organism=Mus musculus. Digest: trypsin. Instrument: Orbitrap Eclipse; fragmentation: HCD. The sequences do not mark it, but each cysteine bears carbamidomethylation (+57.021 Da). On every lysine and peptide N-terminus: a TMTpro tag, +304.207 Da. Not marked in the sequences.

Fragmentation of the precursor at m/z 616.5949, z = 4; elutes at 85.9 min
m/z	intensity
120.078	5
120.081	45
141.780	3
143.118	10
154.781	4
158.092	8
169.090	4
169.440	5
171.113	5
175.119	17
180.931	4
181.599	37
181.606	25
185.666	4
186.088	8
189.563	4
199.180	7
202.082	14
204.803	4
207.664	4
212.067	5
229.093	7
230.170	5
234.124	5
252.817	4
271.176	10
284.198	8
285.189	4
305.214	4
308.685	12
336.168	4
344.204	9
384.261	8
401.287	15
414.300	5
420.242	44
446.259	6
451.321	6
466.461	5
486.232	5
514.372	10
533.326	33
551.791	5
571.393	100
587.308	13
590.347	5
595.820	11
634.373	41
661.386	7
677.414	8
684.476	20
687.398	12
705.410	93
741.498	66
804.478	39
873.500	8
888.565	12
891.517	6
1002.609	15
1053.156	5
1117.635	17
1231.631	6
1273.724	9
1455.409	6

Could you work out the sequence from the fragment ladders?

The precursor, m/z 616.5949 with charge state 4+, has neutral mass 2462.350 Da.

y ladder, starting at 19.018 for water plus a proton, read from the C-terminus:
y1 175.119: +156.101 = R
y3 401.287: +226.168 = possibly L/I + L/I
y4 514.372: +113.085 = L/I
y5 571.393: +57.021 = G
y6 684.476: +113.083 = L/I
y7 741.498: +57.022 = G
y8 888.565: +147.067 = F
y9 1002.609: +114.044 = N
y10 1117.635: +115.026 = D
y? 1273.724: +156.089 = possibly R, or G + V
Subtracting the last y ion from MH+: 1189.63 = a stretch that the mass alone does not identify

b ions in order from the N-terminus, measured from a proton (1.007):
b1 420.242: +419.235 = D with the terminal +304.21
b2 533.326: +113.084 = L/I
b3 634.373: +101.047 = T
b4 705.410: +71.037 = A
b5 804.478: +99.068 = V
b6 891.517: +87.039 = S

The complement of y 1273.724 lies 299.12 from b 891.517: a stretch that the mass alone does not identify

Sequence with mass gaps: DLTAVS[gap 299.12][gap 156.089]DNFGLGL[gap 226.168]R. Leu and Ile weigh the same, so both are written L.

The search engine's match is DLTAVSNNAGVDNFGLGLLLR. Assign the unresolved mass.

The gap of 299.12 is NNA, calculated 299.123.
The gap of 156.089 is GV, calculated 156.090.
The gap of 226.168 is LL, calculated 226.168.
The whole peptide comes to 2462.345 Da, against 2462.350 measured.

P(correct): 0.99
Explained peaks: y1 at 175.12; y3 at 401.29; y4 at 514.37; y5 at 571.39; y6 at 684.48; y7 at 741.50; y8 at 888.57; y9 at 1002.61; y10 at 1117.64; y12 at 1273.72; b1 at 420.24; b2 at 533.33; b3 at 634.37; b4 at 705.41; b5 at 804.48; b6 at 891.52; y1-NH3 at 158.09; y2-NH3 at 271.18; y3-NH3 at 384.26; b4-H2O at 687.40; b6-H2O at 873.50; a4 at 677.41; internal AV-CO at 143.12; internal AV at 171.11; internal NA at 186.09; internal SN at 202.08; internal NN at 229.09; internal LGL at 284.20; Imm-F at 120.08; cleaved tag at 305.21